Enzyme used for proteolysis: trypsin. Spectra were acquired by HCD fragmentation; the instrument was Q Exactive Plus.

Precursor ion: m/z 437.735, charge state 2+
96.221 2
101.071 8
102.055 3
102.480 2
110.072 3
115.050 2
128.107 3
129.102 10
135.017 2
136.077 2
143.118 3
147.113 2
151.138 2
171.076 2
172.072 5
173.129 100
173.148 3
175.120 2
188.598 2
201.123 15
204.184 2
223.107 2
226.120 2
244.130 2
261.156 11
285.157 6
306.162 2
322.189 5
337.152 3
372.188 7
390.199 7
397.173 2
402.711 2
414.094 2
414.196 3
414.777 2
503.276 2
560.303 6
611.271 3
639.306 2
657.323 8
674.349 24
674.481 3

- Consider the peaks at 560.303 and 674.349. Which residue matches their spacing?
  Here the gap is 114.046, a match for asparagine (N) with its residue mass of 114.043.

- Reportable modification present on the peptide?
  No modification to report.

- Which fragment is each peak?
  {"y1 +K": 147.11, "y2 +N": 261.16, "y3 +E": 390.20, "y5 +GI": 560.30, "y6 +N": 674.35, "b2 +TV": 201.12, "b4 +NG": 372.19, "y1-H2O": 129.10, "y2-NH3": 244.13, "y6-NH3": 657.32, "a2": 173.13, "internal-NG": 172.07, "internal-NGI": 285.16, "internal-NGIE": 414.20, "Imm-E": 102.06}

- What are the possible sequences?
  1. TVNGIENK | 99%